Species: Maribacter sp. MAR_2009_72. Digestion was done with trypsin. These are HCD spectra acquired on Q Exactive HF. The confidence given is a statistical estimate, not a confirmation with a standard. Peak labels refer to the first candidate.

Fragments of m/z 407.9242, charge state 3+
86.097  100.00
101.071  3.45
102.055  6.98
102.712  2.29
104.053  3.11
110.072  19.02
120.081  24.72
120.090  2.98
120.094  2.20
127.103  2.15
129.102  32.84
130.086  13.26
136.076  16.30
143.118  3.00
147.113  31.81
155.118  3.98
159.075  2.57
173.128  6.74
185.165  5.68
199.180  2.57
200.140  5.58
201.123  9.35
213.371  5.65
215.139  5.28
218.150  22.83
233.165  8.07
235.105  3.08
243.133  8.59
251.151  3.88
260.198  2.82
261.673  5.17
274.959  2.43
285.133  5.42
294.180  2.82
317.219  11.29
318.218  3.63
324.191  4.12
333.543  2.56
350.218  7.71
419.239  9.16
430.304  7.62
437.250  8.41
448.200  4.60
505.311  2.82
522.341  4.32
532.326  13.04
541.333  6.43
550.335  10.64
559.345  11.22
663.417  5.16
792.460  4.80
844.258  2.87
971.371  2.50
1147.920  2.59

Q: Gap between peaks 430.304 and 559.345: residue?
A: Here the gap is 129.041, a match for glutamate (E) with its residue mass of 129.043.

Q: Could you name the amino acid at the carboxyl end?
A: K, lysine.

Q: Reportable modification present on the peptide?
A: No.

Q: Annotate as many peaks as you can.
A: 147.113: y1, 218.150: y2, 317.219: y3, 430.304: y4, 559.345: y5, 505.311: y9^2+, 350.218: b3, 437.250: b4, 550.335: b5, 663.417: b6, 792.460: b7, 129.102: y1-H2O, 130.086: y1-NH3, 200.140: y2-H2O, 201.123: y2-NH3, 541.333: y5-H2O, 419.239: b4-H2O, 532.326: b5-H2O, 185.165: a2, 522.341: a5, 215.139: int. IE-CO, 243.133: int. IE, 251.151: int. IH, 86.097: immonium L/I, 102.055: immonium E, 110.072: immonium H

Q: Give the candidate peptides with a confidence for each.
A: VIHSLIEIVAK (confident)

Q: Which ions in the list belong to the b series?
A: b3, b4, b5, b6 and b7.